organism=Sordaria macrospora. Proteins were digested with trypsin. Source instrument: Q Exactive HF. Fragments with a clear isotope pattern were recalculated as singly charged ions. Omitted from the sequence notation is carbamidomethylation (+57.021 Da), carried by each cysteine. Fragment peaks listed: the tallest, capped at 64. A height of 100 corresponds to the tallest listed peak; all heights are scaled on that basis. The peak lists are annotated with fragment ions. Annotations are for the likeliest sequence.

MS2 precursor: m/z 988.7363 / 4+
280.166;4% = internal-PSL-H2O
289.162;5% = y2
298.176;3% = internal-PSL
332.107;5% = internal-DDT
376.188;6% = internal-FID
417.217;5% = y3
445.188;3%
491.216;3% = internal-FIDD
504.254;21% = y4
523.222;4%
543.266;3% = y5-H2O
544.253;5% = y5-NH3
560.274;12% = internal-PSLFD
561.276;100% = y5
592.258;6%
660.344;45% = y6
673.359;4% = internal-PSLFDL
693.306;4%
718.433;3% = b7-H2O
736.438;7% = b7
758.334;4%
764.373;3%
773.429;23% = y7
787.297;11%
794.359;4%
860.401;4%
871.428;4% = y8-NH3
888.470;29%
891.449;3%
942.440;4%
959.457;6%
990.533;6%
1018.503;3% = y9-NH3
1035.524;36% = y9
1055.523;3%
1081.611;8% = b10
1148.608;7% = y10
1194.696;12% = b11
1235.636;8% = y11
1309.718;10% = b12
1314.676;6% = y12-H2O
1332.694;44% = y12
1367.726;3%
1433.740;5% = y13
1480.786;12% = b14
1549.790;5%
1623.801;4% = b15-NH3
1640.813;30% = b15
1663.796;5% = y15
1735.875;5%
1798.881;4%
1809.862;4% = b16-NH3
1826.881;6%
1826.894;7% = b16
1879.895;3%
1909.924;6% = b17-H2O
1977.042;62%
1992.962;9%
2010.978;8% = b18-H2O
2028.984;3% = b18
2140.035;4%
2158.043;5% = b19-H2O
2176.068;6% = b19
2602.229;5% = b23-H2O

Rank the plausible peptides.
LASLLTHPTFIDGNCWTTFIDDTPSLFDLVGSQNR
Estimated confidence: 99%

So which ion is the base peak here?
Peak m/z 561.276 -> y5: the last 5 residues (GSQNR), charge 1+.

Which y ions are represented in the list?
y2, y3, y4, y5, y6, y7, y9, y10, y11, y12, y13 and y15.